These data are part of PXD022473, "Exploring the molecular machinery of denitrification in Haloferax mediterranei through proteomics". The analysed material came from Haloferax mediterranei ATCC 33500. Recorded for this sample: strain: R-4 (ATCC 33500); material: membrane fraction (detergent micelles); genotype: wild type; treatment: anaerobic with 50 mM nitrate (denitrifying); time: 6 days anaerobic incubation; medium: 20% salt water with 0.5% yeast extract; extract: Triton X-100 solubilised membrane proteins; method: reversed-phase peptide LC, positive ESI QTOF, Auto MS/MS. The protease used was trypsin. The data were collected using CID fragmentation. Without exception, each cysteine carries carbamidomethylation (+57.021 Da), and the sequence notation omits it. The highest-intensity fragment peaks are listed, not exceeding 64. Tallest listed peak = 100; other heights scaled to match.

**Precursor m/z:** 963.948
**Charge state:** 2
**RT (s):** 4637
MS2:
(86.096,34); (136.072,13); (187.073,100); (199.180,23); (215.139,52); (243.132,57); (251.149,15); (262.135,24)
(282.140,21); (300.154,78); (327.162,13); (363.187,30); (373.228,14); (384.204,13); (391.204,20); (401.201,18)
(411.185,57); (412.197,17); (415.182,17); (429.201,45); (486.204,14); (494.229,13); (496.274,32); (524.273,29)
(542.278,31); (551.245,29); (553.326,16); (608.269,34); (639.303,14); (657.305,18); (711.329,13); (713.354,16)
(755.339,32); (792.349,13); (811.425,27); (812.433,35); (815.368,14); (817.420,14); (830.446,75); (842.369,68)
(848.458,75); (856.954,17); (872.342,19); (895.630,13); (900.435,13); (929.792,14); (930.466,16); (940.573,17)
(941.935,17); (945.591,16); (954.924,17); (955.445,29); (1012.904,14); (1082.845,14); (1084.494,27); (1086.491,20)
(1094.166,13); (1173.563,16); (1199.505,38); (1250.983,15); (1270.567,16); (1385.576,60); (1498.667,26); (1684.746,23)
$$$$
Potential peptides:
1. EIGEIDADEISFGGMTDK [0.90]
Share of listed intensity explained: 54% | Protein: PacF protein (pacF, I3RB88) | Observed mass: 1925.881 Da | Residues whose order the peaks leave open: E1-I2, D17-K18
Peaks accounted for:
* 86.096 = L/I immonium
* 215.139 = a2
* 243.132 = b2
* 262.135 = y2
* 282.140 = b3-H2O
* 300.154 = b3
* 363.187 = y3
* 401.201 = a4
* 411.185 = b4-H2O
* 415.182 = int(GEID)
* 429.201 = b4
* 494.229 = y4
* 524.273 = b5-H2O
* 542.278 = b5
* 551.245 = y5
* 608.269 = y6
* 639.303 = b6-H2O
* 657.305 = b6
* 755.339 = y7
* 842.369 = y8
* 954.924 = precursor-H2O 2+
* 955.445 = y9
* 1084.494 = y10
* 1199.505 = y11
* 1270.567 = y12
* 1385.576 = y13
* 1498.667 = y14
* 1684.746 = y16